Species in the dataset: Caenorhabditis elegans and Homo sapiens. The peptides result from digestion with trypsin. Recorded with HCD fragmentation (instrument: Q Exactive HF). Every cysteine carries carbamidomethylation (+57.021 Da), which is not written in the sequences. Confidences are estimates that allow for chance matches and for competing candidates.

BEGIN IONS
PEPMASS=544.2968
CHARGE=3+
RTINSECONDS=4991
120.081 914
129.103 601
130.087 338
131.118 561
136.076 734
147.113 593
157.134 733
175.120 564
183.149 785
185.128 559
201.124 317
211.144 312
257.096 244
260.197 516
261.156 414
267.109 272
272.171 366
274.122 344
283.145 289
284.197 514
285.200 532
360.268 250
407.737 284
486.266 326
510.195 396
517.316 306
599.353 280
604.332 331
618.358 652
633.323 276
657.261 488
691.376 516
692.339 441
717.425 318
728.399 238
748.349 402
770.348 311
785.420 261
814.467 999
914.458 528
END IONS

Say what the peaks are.
175.120 = y1; 517.316 = y4; 618.358 = y5; 717.425 = y6; 486.266 = b4; 599.353 = b5; 728.399 = b6; 785.420 = b7; 914.458 = b8

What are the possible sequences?
RISELEGEVTTLQR, probability 99%
Looks chimeric with: EHNEFIIDGSDINK (3+), giving 147.113 = y1; 261.156 = y2; 267.109 = b2; 510.195 = b4; 633.323 = y6; 657.261 = b5; 748.349 = y7; 770.348 = b6